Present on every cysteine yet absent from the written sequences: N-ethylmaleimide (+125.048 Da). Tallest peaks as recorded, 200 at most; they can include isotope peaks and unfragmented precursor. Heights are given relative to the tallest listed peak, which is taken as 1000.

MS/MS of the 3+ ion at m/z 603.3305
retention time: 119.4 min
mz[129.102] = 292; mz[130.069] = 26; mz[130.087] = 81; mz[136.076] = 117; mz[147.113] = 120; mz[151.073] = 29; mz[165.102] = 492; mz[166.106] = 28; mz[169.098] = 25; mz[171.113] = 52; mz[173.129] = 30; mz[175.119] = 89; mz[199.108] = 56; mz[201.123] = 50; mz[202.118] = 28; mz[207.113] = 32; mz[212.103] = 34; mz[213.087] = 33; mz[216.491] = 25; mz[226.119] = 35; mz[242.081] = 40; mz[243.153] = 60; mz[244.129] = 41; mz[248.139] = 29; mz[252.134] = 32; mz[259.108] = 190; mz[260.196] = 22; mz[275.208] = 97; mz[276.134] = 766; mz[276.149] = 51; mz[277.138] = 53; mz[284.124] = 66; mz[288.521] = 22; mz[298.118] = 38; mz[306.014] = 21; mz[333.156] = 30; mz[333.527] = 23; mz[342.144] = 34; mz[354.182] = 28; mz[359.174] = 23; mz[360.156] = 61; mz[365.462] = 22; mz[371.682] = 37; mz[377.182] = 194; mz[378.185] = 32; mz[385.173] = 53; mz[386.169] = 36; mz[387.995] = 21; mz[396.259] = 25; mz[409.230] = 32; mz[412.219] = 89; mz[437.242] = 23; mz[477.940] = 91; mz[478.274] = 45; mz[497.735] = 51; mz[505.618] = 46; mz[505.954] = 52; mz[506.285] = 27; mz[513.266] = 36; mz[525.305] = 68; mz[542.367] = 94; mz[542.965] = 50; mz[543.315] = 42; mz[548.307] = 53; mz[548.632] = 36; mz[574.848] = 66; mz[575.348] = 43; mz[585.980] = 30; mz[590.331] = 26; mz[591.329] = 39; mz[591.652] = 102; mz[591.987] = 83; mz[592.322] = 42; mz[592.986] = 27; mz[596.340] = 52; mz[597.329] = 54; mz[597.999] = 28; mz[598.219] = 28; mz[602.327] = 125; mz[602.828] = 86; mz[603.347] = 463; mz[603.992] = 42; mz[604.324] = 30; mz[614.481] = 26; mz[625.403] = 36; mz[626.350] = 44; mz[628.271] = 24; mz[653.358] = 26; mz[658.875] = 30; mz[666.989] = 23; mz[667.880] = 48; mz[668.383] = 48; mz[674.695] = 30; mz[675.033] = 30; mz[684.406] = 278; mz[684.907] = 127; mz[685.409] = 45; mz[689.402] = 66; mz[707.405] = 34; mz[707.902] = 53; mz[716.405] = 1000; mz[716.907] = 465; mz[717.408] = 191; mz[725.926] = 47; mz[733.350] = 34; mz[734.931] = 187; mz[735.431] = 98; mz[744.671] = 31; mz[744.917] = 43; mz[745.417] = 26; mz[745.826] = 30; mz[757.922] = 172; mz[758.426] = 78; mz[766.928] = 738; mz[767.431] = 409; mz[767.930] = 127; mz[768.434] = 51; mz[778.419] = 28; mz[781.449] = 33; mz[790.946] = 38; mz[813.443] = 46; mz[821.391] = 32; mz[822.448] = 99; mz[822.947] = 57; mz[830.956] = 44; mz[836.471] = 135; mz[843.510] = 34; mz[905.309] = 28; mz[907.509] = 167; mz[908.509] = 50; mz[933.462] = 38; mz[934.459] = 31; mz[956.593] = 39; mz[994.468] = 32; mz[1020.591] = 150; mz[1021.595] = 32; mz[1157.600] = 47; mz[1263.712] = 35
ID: FQTPADKLAFM[Oxidation]GPLKK
Match confidence: near certain, 99%
Also possible: none close
Chemical formula: C84H134N20O22S
Mass error: -0.3 ppm
Intensity explained: 66%
Backbone bonds with an ion: 13 of 15
Ions assigned: 716.41 is y13++ | 276.13 is b2 | 766.93 is y14++ | 716.91 is y13++ iso1 | 767.43 is y14++ iso1 | 129.10 is y1-H2O | 684.41 is y13-CH4SO++ | 377.18 is b3 | 717.41 is y13++ iso2 | 259.11 is b2-NH3 | 734.93 is y14-CH4SO++ | 757.92 is y14-H2O++ | 907.51 is y8 | 1020.59 is y9 | 836.47 is y7 | 684.91 is y13-CH4SO++ iso1 | 767.93 is y14++ iso2 | 147.11 is y1 | 735.43 is y14-CH4SO++ iso1 | 275.21 is y2 | 542.37 is y5 | 477.94 is y13+++ | 412.22 is internal-PADK | 130.09 is y1-NH3 | 758.43 is y14-H2O++ iso1 | 525.31 is internal-PADKL | 689.40 is y6 | 574.85 is y10++ | 284.12 is internal-PAD | 360.16 is b3-NH3 | 199.11 is internal-TP | 597.33 is parent-H2O+++ | 707.90 is y13-H2O++ iso1 | 277.14 is b2 iso1 | 385.17 is internal-TPAD | 596.34 is internal-PADKLA | 171.11 is internal-TP-CO | 768.43 is y14++ iso3 | 908.51 is y8 iso1 | 667.88 is y12++ | 668.38 is y12++ iso1 | 478.27 is y13+++ iso1 | 685.41 is y13-CH4SO++ iso2 | 830.96 is y15++ | 575.35 is y10++ iso1 | 244.13 is internal-DK | 956.59 is y9-CH4SO | 625.40 is y6-CH4SO | 1263.71 is y11 | 843.51 is y8-CH4SO | 707.41 is y13-H2O++ | 1021.60 is y9 iso1 | 378.19 is b3 iso1 | 658.88 is y12-H2O++ | 248.14 is a2 | 169.10 is internal-PA | 396.26 is internal-GPLK | 359.17 is b3-H2O

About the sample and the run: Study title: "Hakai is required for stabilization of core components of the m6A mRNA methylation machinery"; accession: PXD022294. organism=Drosophila melanogaster. Recorded for this sample: strain: S2R+; material: cells; genotype: control knockdown (lacZ dsRNA). Digestion was done with trypsin. MS/MS on Q Exactive Plus, fragmentation by HCD.